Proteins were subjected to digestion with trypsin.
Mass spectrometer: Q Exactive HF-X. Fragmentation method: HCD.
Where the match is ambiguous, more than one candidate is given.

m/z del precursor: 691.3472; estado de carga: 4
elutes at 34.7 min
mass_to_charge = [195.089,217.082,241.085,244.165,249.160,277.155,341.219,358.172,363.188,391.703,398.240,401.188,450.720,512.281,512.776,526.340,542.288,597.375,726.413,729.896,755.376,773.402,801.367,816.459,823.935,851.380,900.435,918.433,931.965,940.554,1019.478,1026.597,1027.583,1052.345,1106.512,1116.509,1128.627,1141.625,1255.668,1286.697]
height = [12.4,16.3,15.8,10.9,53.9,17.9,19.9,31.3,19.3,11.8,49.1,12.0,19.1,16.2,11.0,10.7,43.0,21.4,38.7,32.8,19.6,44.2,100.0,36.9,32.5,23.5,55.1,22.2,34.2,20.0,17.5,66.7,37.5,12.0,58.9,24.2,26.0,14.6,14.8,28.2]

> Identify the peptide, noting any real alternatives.
NQRPSSMVSETSTAGTTSTLEAKPGPK, probability 0.99

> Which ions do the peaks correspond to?
244.165 -> y2, 398.240 -> y4, 526.340 -> y5, 597.375 -> y6, 726.413 -> y7, 940.554 -> y9, 1027.583 -> y10, 1128.627 -> y11, 1286.697 -> y13, 729.896 -> y15++, 773.402 -> y16++, 823.935 -> y17++, 931.965 -> y19++, 801.367 -> b7, 401.188 -> b7++, 900.435 -> b8, 450.720 -> b8++, 1116.509 -> b10, 217.082 -> int(SE)
Apparently also in the isolation window: YLSTYDGQNPPK, 2+, precursor 691.83. Ions: 277.155 -> b2, 341.219 -> y3, 918.433 -> y8, 1019.478 -> y9, 1106.512 -> y10